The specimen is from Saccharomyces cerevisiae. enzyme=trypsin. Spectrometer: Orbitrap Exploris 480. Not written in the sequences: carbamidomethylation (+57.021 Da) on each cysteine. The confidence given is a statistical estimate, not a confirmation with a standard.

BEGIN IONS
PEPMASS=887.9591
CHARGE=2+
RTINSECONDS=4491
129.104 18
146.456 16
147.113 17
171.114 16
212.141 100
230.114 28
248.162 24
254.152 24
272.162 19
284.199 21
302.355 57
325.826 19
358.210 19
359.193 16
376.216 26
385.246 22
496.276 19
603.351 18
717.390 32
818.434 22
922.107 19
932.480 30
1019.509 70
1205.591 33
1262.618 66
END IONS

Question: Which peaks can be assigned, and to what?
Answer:
- 129.104: y1-H2O
- 147.113: y1
- 171.114: b2
- 230.114: int TQ
- 248.162: y2
- 254.152: int GLT-H2O
- 272.162: int GLT
- 284.199: b3
- 358.210: y3-H2O
- 359.193: y3-NH3
- 376.216: y3
- 385.246: b4
- 496.276: b5-NH3
- 603.351: y5
- 717.390: y6
- 818.434: y7
- 932.480: y8
- 1019.509: y9
- 1205.591: y10
- 1262.618: y11

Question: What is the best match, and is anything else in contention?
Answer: LGLTQGWSNTNNLQTK
How sure: 99%